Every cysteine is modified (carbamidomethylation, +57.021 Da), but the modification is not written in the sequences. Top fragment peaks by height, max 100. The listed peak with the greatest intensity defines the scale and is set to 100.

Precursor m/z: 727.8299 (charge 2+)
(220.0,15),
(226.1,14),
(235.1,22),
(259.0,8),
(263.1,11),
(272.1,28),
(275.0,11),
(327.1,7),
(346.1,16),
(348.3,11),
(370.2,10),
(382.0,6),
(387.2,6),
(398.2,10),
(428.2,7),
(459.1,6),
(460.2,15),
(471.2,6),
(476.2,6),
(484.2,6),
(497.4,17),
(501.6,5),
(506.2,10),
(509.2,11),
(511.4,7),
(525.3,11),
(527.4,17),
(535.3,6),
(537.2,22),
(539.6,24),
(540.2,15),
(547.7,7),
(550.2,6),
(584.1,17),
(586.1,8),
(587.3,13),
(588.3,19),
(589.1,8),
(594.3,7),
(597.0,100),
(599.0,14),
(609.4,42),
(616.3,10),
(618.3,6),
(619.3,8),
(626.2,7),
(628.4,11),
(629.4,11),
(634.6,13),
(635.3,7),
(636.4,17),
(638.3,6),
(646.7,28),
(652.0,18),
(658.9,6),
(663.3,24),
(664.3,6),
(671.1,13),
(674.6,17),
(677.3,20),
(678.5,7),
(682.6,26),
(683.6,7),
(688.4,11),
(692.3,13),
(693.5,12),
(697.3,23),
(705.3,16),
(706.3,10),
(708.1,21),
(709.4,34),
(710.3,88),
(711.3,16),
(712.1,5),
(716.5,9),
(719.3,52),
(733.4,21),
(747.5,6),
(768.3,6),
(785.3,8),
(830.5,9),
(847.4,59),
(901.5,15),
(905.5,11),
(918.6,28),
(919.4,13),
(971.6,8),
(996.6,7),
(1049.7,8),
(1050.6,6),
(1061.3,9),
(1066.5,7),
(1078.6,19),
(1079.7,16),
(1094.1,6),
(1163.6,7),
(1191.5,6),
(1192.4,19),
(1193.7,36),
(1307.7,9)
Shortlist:
1) YVNCANPSCNKK (prob. 99%)
Theoretical neutral mass: 1453.6442 Da
Explained intensity: 30%
From protein: tRNA uridine(34) hydroxylase (trhO, O31457)
Position in protein: 257-268
Taxon: Bacillus subtilis
Measured neutral mass: 1453.645 Da
Order not shown by the fragments: Y1-V2, S8-C9, N10-K12
Assigned peaks:
235.1,a2
263.1,b2
509.2,a4
537.2,b4
597.0,y10^2+
618.3,y5-H2O
619.3,y5-NH3
636.4,y5
705.3,b6-NH3
719.3,precursor-H2O^2+
733.4,y6
847.4,y7
901.5,y8-NH3
918.6,y8
919.4,y8 13C
1066.5,b9
1078.6,y9
1079.7,y9 13C
1192.4,y10

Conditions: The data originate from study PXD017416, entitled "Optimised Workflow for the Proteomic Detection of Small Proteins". This one is from Bacillus subtilis subsp. subtilis str. 168. The sample: strain: 168 trp+; material: cells; extract: trypsin digest; method: LTQ Orbitrap Elite, CID. Protein cleavage by trypsin. Fragmented using CID. Fragment tolerance: 0.5 m/z.